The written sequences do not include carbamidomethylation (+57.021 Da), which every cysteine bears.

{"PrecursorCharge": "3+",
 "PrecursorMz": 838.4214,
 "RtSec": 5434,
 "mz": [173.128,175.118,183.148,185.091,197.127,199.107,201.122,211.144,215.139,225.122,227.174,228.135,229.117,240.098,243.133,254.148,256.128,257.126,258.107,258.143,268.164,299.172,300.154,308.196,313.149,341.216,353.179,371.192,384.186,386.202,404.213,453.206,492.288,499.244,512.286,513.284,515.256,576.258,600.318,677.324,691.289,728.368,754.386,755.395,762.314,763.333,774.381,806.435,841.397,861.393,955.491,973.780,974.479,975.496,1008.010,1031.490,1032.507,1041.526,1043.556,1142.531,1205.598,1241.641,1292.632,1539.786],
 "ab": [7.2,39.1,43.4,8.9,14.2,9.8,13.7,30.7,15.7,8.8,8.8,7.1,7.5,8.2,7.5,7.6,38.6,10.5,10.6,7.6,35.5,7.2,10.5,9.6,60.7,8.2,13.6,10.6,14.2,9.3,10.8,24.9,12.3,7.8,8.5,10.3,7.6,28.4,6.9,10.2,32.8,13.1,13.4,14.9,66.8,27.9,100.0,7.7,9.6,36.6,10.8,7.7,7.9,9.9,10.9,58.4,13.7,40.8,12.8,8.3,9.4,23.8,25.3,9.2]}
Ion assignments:
- y3, 404.213
- y5, 576.258
- y6, 691.289
- y7, 762.314
- y8, 861.393
- y9, 974.479
- y10, 1031.490
- y12, 1241.641
- y19^2+, 1008.010
- b2, 243.133
- b3, 300.154
- b4, 371.192
- b5, 499.244
- b8, 806.435
- b15, 1539.786
- y2-18, 258.143
- y3-18, 386.202
- b2-18, 225.122
- b4-18, 353.179
- a2, 215.139
- GAQ internal, 257.126
- PLG internal, 268.164
- PPL internal, 308.196
- GLVA internal, 341.216
- PPLGF internal, 512.286
- PLGFFD internal, 677.324
Leading candidate: ELGAQPPLGFFDPLGLVADGDQEK [secure]
Calculated mass: 2512.2486 Da | Error: -2.5 ppm | Share of listed intensity explained: 39% | Backbone bonds with an ion: 13 of 23 | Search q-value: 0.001 | Termini: one end was not made by the enzyme

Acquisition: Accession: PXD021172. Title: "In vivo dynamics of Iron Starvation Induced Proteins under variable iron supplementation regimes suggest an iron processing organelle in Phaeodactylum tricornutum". This sample is of Phaeodactylum tricornutum origin. Conditions of this sample: material: cells. The peptides result from digestion with trypsin. Run on Q Exactive Plus.